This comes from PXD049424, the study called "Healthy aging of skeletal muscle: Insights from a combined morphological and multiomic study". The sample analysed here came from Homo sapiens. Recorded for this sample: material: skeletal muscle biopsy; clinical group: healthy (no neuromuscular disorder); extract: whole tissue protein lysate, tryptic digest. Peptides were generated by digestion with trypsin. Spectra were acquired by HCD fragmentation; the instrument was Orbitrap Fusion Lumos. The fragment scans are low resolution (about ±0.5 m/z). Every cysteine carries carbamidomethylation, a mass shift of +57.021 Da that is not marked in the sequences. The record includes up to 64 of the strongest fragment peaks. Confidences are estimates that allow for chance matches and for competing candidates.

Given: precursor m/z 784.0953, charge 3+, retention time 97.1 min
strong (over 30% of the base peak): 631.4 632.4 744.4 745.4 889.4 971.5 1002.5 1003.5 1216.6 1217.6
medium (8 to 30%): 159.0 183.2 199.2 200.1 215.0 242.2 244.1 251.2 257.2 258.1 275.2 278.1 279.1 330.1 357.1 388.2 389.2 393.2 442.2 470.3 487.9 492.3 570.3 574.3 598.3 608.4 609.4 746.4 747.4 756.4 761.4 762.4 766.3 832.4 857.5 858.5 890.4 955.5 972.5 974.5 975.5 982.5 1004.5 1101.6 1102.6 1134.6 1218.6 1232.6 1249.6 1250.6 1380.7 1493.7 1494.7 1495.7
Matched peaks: y(2) (275.2); y(3) (388.2); y(4) (574.3); y(5) (631.4); y(6) (744.4); y(7) (857.5); y(8) (971.5); y(9) (1134.6); y(10) (1249.6); b(5) (598.3); b(6) (761.4); b(7) (832.4); b(8) (889.4); b(9) (1002.5); b(10) (1101.6); b(11) (1216.6); b(13) (1493.7); y(2)-H2O (257.2); y(2)-NH3 (258.1); y(10)-NH3 (1232.6); b(3)-H2O (330.1); a(5) (570.3); a(9) (974.5); b(19)(2+) or y(19)(2+) (1102.6); imm(W) (159.0); y(5) isotope (632.4); y(6) isotope (745.4); y(7) isotope (858.5); b(8) isotope (890.4); y(8) isotope (972.5); b(9) isotope (1003.5); y(10) isotope (1250.6)
Proposed peptide: FSLIHYAGIVDYNIIGWLQK (secure, 99%)
Mods: none
Calculated monoisotopic mass: 2349.2521 Da
Explained intensity: 64%
Bond coverage: 14 of 19
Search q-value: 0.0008
Protein match: Myosin-7 (MYH7, P12883)
Taxon: Homo sapiens
Cleavage: one end was not made by the enzyme